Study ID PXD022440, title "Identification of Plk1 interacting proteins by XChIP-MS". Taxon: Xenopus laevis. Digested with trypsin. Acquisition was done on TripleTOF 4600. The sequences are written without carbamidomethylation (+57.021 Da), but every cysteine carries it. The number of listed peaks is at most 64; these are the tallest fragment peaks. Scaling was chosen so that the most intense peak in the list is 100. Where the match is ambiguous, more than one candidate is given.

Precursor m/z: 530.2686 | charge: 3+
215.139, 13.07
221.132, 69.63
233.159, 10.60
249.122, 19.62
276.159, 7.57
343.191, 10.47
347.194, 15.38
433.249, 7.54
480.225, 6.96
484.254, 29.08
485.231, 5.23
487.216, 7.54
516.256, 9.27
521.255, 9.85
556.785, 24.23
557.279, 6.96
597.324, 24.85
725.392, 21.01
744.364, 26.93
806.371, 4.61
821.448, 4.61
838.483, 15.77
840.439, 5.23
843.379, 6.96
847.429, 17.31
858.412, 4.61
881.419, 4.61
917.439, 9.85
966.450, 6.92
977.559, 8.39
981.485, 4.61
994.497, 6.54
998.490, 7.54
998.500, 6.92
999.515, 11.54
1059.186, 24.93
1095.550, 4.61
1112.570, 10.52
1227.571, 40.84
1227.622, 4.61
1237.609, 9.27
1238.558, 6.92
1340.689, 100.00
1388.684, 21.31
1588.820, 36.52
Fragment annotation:
y11: 1340.689
a2: 221.132
y10: 1227.571
y4: 484.254
y12++: 744.364
y5: 597.324
y9++: 556.785
y6: 725.392
b2: 249.122
y7: 838.483
y3: 347.194
y9: 1112.570
y2: 276.159
y8: 998.500
y7-NH3: 821.448
y8-NH3: 981.485
Rank 1: TFLDNCLQLHAEK (99%)
Modified residues: only the fixed ones
Error: +7.8 ppm
Explained intensity: 59%
Bonds covered: 11 of 12
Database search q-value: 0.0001
Taxon: Xenopus laevis
Measured neutral mass: 1587.784 Da
Order taken from the database: E12-K13